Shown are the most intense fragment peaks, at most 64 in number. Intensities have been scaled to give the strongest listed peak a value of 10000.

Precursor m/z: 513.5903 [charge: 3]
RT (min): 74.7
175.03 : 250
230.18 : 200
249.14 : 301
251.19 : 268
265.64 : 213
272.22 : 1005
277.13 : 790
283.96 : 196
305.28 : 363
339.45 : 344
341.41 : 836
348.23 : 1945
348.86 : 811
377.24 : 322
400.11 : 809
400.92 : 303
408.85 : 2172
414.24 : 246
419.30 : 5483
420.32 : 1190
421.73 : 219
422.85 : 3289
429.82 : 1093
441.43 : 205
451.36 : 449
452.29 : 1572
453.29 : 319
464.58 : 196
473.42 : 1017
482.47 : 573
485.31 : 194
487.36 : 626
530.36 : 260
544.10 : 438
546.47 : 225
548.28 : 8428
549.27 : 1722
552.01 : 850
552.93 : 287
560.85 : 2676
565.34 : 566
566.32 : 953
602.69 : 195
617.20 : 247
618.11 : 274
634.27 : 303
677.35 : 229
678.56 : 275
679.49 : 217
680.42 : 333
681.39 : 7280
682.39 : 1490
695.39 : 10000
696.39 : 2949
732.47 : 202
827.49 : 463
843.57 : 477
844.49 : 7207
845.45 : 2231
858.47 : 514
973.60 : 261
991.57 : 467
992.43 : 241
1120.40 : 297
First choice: (itraq8)-FNDYFEFPR
Estimated probability: 99%
Runners-up: -
Modifications: an iTRAQ 8-plex tag on the N-terminus; Molecular formula: C67[13C]7H99N16[15N]O19; Monoisotopic mass: 1537.7508 Da; Mass error: -1.1 ppm; Share of listed intensity explained: 80%; Bonds covered: 8 of 8; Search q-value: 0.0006; Observed mass: 1537.749 Da; Order not shown by the fragments: none
Explained peaks: y5 at 695.39 | y4 at 548.28 | b3 at 681.39 | b4 at 844.49 | y3 at 419.30 | b4++ at 422.85 | y5 13C at 696.39 | b6++ at 560.85 | b4 13C at 845.45 | y5++ at 348.23 | y4 13C at 549.27 | b1 at 452.29 | b3 13C at 682.39 | y3 13C at 420.32 | y6++ at 429.82 | y2 at 272.22 | b2 at 566.32 | b6-H2O++ at 552.01 | b3++ at 341.41 | y6 at 858.47 | b5 at 991.57 | b1 13C at 453.29 | y4-H2O at 530.36 | y1 at 175.03 | b5 13C at 992.43 | y5-H2O at 677.35

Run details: The sample was prepared from Rattus rattus. Recorded for this sample: material: INS-1E insulinoma cells; strain: INS-1E. Protease used: trypsin. Instrument: LTQ Orbitrap Velos (fragmentation by CID). Fragments were measured at unit resolution, so match them within 0.5 m/z.